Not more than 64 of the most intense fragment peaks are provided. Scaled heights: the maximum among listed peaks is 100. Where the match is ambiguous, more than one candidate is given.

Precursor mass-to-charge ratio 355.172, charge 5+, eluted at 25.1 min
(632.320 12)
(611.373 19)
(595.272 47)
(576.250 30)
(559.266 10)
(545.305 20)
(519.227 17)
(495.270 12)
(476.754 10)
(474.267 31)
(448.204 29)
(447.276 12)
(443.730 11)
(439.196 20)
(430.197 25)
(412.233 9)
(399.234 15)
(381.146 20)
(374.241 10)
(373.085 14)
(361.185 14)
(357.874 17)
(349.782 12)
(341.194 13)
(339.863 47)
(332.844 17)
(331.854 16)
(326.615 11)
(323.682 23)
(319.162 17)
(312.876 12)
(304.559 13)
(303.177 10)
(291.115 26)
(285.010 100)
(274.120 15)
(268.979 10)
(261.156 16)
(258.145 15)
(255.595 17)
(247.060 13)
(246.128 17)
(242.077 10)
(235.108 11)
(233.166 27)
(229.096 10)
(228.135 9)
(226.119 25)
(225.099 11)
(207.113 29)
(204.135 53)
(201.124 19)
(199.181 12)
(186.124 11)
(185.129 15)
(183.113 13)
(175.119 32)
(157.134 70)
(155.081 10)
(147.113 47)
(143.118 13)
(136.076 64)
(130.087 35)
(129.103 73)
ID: ALLNNSHYYHM(ox)AHGK
Confidence in the match: high
Modified residues: oxidation on M11
Monoisotopic mass: 1770.8260 Da
Intensity explained: 31%
Cleavages seen: 7 of 14
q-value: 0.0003
Organism: Homo sapiens
Measured neutral mass: 1770.824 Da
Peak annotations: 129.103 = y1-H2O, 130.087 = y1-NH3, 136.076 = imm. Y, 147.113 = y1, 157.134 = a2, 185.129 = b2, 186.124 = y2-H2O, 204.135 = y2, 341.194 = y3, 412.233 = y4, 430.197 = y7++, 495.270 = y5-CH4SO, 559.266 = y5

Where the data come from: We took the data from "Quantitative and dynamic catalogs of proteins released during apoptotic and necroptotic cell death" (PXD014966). Species of origin: Homo sapiens. Sample conditions: time: 7 h; method: label-free. Proteins were proteolysed with trypsin. Fragmentation: HCD.